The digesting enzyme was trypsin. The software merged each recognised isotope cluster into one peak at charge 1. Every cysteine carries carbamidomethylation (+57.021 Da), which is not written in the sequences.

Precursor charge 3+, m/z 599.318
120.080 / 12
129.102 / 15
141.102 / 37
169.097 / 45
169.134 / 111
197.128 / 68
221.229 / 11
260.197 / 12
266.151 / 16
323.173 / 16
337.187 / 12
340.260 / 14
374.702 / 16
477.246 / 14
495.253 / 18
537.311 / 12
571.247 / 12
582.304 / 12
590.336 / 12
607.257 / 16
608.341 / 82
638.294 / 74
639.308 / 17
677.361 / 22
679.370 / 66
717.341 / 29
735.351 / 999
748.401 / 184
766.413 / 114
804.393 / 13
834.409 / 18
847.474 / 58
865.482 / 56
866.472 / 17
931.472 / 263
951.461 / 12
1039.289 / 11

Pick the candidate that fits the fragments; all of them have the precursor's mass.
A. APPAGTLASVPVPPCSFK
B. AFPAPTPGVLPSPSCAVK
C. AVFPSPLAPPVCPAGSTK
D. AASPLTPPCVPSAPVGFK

A.

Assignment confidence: near certain, 99%
Matched peaks: 120.080 -> imm(F); 129.102 -> y1-H2O; 141.102 -> a2; 169.097 -> b2; 169.134 -> internal VP-CO; 197.128 -> internal VP; 266.151 -> b3; 323.173 -> internal PPAG; 337.187 -> b4; 477.246 -> b6-H2O; 495.253 -> b6; 590.336 -> b7-H2O; 608.341 -> b7; 638.294 -> y5; 679.370 -> b8; 717.341 -> y6-H2O; 735.351 -> y6; 748.401 -> b9-H2O; 766.413 -> b9; 834.409 -> y7; 847.474 -> b10-H2O; 865.482 -> b10; 931.472 -> y8